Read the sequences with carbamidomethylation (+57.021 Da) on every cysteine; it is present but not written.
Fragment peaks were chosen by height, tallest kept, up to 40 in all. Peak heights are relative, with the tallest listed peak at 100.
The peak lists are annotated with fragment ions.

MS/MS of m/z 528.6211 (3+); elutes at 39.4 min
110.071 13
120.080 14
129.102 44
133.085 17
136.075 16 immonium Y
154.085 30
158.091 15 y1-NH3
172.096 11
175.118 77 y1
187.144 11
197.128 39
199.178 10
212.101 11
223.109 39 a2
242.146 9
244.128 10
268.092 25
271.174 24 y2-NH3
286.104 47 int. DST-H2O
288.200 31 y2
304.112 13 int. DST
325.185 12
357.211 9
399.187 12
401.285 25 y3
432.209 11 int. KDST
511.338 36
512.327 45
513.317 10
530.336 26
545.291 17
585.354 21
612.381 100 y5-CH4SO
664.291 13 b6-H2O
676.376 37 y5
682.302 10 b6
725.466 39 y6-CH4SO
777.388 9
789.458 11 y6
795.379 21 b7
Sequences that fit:
* SYKDSTLIM[Oxidation]QLLR (99%)
Modifications: oxidation on M9
Formula: C69H118N18O22S
Bond coverage: 6 of 12
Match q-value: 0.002
Measured neutral mass: 1582.841 Da
Specificity: one end was not made by the enzyme
Order taken from the database: S1-T6, M9-Q10

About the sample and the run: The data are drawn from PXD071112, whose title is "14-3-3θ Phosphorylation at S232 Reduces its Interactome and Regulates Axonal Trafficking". Organism(s): Mus musculus. The sample: material: cerebral cortex; genotype: Cre control; sex: male; time: 3 months of age; extract: anti-14-3-3θ immunoprecipitation. Cleavage enzyme: trypsin. The measurements used LTQ Orbitrap Velos as the mass spectrometer and HCD for fragmentation.